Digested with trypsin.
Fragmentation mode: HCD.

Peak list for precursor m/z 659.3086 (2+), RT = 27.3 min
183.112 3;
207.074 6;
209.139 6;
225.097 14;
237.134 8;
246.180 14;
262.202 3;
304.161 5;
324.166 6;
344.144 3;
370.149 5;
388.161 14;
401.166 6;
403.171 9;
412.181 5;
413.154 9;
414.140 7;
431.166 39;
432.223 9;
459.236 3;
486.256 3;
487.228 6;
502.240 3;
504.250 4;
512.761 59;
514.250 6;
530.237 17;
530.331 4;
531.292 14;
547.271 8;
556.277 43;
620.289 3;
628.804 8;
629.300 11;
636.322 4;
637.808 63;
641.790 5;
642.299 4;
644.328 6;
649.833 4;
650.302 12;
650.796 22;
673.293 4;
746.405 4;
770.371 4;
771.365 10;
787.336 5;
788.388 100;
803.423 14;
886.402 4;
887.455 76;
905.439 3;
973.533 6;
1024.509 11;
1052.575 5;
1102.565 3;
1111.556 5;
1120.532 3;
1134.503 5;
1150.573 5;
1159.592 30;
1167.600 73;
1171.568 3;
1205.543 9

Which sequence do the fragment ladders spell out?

Precursor m/z 659.3086, charge 2+, neutral mass 1316.603 Da.

y ions read from the C-terminal end; the starting point is water plus a proton (19.018):
y2 304.161: +285.143 = possibly E + R, or V + W (order not shown)
y3 432.223: +128.062 = Q
y4 531.292: +99.069 = V
y6 788.388: +257.096 = possibly C(+57.02) + P, or E + Q (order not shown)
y7 887.455: +99.067 = V
y8 1024.509: +137.054 = H
y9 1111.556: +87.047 = S
Subtract the last y ion from the whole peptide (MH+): 206.05 = Y with the terminal +43.01

b ladder, starting at 1.007 for a proton, read from the N-terminus:
b1 207.074: +206.067 = Y with the terminal +43.01
b3 431.166: +224.092 = possibly H + S (order not shown)
b4 530.237: +99.071 = V
b6 787.336: +257.099 = possibly A + W, or C(+57.02) + P, or E + Q (order not shown)
b7 886.402: +99.066 = V
From the last b ion up to MH+ less water: 413.20 = unidentified residues

Sequence with mass gaps: [+43.0058]-YSHV<gap 257.099>VQ<gap 285.143>.

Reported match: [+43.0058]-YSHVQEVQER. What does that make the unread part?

QE weighs 257.101, for the gap of 257.099.
ER weighs 285.144, for the gap of 285.143.
The whole peptide comes to 1316.611 Da, against 1316.603 measured.

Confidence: 99%
Peaks accounted for: 207.074 [b1+] | 209.139 [internal HV-CO] | 225.097 [internal SH] | 237.134 [internal HV] | 304.161 [y2+] | 324.166 [internal SHV] | 403.171 [a3+] | 413.154 [b3-H2O+] | 431.166 [b3+] | 432.223 [y3+] | 502.240 [a4+] | 504.250 [y8-NH3++] | 512.761 [y8++] | 530.237 [b4+] | 531.292 [y4+] | 547.271 [y9-H2O++] | 556.277 [y9++] | 650.302 [precursor-H2O++] | 650.796 [precursor-NH3++] | 770.371 [y6-H2O+] | 771.365 [y6-NH3+] | 787.336 [b6+] | 788.388 [y6+] | 886.402 [b7+] | 887.455 [y7+] | 1024.509 [y8+] | 1111.556 [y9+]